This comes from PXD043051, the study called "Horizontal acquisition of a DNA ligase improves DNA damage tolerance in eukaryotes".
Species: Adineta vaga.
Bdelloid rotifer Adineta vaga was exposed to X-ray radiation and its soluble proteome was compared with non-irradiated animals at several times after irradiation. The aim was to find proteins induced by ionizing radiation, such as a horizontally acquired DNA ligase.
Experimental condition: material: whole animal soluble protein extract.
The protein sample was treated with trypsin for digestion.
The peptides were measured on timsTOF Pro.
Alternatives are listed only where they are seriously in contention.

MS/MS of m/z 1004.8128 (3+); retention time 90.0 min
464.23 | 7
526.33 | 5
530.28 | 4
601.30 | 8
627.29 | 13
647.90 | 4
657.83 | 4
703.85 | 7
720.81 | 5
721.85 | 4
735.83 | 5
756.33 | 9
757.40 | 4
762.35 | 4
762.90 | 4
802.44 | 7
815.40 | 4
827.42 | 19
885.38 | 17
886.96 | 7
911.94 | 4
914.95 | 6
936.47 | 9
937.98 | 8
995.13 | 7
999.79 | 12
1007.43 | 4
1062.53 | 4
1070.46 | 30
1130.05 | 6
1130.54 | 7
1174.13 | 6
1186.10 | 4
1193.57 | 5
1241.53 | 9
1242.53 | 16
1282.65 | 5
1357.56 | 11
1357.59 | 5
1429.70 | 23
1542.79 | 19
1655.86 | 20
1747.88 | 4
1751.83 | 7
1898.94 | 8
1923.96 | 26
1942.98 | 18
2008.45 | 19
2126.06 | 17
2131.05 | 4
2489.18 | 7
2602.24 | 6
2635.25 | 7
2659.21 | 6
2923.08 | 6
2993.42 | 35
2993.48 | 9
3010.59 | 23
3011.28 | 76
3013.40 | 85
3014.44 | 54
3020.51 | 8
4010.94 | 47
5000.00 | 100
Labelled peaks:
- 464.23: y4
- 526.33: b5
- 601.30: b11 2+
- 627.29: y5
- 657.83: b12 2+
- 735.83: y13 2+
- 756.33: y6
- 762.90: b14-H2O 2+
- 827.42: b8
- 885.38: y7
- 936.47: b17 2+
- 1070.46: y9
- 1193.57: b22 2+
- 1242.53: y11
- 1357.56: y12
- 1429.70: b13
- 1542.79: b14
- 1655.86: b15
- 1942.98: b18
Sequences that fit: {"KQAVVDGETC[Carbamidomethyl]LLDILDTAGQEEYSAMR": "very strong, 99%"}
Modified residues: carbamidomethylation on C10 | Share of listed intensity explained: 26% | Bonds covered: 14 of 26 | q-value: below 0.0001 | Neutral mass: 3011.417 Da